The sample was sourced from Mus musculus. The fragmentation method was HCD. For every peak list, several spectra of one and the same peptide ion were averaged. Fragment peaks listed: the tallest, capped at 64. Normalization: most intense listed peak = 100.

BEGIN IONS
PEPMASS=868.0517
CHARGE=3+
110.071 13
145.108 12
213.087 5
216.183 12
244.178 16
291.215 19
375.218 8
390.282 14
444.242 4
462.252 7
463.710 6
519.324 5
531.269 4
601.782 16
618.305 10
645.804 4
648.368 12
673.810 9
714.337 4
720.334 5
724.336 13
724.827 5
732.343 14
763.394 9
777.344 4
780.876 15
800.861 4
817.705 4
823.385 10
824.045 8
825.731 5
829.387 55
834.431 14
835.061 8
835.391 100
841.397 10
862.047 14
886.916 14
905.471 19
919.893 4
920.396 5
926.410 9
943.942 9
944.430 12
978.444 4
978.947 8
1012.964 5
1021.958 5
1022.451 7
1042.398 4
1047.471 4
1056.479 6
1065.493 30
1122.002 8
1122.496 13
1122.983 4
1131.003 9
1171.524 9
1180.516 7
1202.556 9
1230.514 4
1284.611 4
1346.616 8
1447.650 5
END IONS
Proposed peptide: (+144.10)-VMSSS(+79.97)NPDLTGSHC(+57.02)AADEEVK(+144.10)
P(correct): 75%
Also possible: (+144.10)-VMSS(+79.97)SNPDLTGSHC(+57.02)AADEEVK(+144.10) (20%)
The site of the modification is ambiguous.
Protein: Dedicator of cytokinesis protein 8 (Dock8, Q8C147)
Explained peaks under the best match:
110.071,immonium H
145.108,whole tag
213.087,PD internal
216.183,a1
244.178,b1
291.215,y1
375.218,b2
390.282,y2
444.242,b3-H2O
462.252,b3
519.324,y3
531.269,b4-H2O
601.782,y9 2+
618.305,b5-H3PO4
648.368,y4
673.810,y11 2+
720.334,b13-H3PO4 2+
724.336,y12 2+
724.827,y12 2+ isotope
732.343,b6-H3PO4
763.394,y5
780.876,y13 2+
834.431,y6
835.391,p-H3PO4 3+
862.047,p-H2O 3+
886.916,y15 2+
905.471,y7
943.942,y16 2+
944.430,b8-H3PO4
978.444,y17-H3PO4 2+
978.947,y17-H3PO4 2+ isotope
1021.958,y18-H3PO4 2+
1022.451,y18-H3PO4 2+ isotope
1042.398,b8
1065.493,y8
1131.003,y20-H3PO4 2+
1202.556,y9
1346.616,y11
1447.650,y12